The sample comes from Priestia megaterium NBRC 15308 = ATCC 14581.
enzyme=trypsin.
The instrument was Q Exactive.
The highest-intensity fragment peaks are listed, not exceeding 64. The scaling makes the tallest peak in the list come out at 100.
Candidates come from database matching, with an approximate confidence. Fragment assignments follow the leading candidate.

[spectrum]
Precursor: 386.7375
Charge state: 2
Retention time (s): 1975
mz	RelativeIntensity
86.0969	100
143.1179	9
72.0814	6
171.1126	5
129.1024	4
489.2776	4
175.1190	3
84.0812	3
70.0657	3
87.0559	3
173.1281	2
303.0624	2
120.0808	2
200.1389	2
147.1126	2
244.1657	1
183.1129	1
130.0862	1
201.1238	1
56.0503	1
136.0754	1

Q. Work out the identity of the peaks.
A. 175.1190 y1+ +R; 489.2776 y4+ +SNI; 171.1126 b2+ +LG; 143.1179 a2+; 173.1281 internal LS-CO; 183.1129 internal LS-H2O; 201.1238 internal LS; 86.0969 Imm-L/I; 87.0559 Imm-N

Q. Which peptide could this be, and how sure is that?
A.
* LGLSNIR (0.90)

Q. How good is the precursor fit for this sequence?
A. With a calculated m/z of 386.7374, the error comes to +0.2 ppm.

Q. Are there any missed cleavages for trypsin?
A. Zero missed sites.

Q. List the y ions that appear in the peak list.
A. y1 and y4.